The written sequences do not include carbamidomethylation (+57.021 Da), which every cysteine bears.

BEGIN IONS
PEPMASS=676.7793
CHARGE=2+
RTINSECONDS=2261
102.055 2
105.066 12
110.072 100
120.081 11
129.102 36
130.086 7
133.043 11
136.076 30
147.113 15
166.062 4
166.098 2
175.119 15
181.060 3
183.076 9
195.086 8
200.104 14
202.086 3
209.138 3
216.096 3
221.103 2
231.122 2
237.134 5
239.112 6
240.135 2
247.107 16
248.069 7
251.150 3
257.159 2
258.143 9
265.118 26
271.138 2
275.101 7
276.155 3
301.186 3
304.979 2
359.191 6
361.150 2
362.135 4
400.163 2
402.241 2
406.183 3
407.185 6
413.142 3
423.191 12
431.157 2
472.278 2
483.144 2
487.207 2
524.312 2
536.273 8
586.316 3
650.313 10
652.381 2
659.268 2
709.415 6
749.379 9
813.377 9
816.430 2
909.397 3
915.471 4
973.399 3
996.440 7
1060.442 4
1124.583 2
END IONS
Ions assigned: 147.113 is y1, 276.155 is y2, 423.191 is y3, 536.273 is y4, 650.313 is y5, 813.377 is y6, 973.399 is y7, 487.207 is y7^2, 1060.442 is y8, 129.102 is y1-18, 130.086 is y1-17, 258.143 is y2-18, 359.191 is y3-64, 472.278 is y4-64, 586.316 is y5-64, 749.379 is y6-64, 996.440 is y8-64, 275.101 is b2-18, 362.135 is b3-18, 102.055 is a1, 265.118 is a2, 133.043 is imm C(cam), 136.076 is imm Y
Putative peptide: EYSCYNLM(ox)EK
Posterior probability: 0.99
PTMs: oxidation on M8
Precursor error: +1.2 ppm
Explained intensity: 44%
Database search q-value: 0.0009
Protein: Fibrinogen C-terminal domain-containing protein (DPMN_051349, A0A9D4CHP6)
Protein positions: 31-40
Taxon: Dreissena polymorpha
Order taken from the database: E1-Y2

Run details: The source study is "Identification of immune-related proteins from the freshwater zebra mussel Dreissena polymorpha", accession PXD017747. Material from Dreissena polymorpha was analysed. The enzyme used for digestion was trypsin. Instrument: Q Exactive HF.